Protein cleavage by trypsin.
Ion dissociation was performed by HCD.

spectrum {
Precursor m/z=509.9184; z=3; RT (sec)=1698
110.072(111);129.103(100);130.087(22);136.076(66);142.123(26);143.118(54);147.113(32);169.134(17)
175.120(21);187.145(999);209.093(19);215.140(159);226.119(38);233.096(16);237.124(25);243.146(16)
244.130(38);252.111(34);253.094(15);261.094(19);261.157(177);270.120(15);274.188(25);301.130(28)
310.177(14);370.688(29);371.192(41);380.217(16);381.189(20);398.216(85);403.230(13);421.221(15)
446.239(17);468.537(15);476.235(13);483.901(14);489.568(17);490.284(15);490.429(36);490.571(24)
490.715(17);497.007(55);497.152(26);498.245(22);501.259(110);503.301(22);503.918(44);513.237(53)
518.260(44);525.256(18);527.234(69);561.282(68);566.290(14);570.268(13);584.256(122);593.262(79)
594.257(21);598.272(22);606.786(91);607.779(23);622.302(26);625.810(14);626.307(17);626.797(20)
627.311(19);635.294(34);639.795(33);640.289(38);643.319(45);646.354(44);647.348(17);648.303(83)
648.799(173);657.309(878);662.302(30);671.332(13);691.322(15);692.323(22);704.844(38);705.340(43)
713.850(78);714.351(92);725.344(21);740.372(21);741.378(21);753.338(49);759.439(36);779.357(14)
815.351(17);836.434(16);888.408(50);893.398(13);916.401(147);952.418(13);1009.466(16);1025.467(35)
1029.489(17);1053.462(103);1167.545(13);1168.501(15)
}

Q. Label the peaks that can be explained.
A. 147.113 y1 +K | 261.157 y2 +N | 398.216 y3 +H | 561.282 y4 +Y | 692.323 y5 +M | 779.357 y6 +S | 893.398 y7 +N | 525.256 y8²⁺ +R | 606.786 y9²⁺ +Y | 657.309 y10²⁺ +T | 713.850 y11²⁺ +L | 476.235 y11³⁺ | 215.140 b2 +TL | 836.434 b7 | 691.322 b11²⁺ | 129.103 y1-H2O | 130.087 y1-NH3 | 243.146 y2-H2O | 244.130 y2-NH3 | 381.189 y3-NH3 | 598.272 y9-NH3²⁺ | 648.303 y10-H2O²⁺ | 648.799 y10-NH3²⁺ | 704.844 y11-H2O²⁺ | 705.340 y11-NH3²⁺ | 187.145 a2 | 503.918 parent-H2O³⁺ | 252.111 internal HN | 301.130 internal YH | 421.221 internal TYR | 110.072 immonium H | 136.076 immonium Y | 714.351 y11²⁺ iso1

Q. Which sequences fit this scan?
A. TLTYRNSMYHNK (prob. 0.99)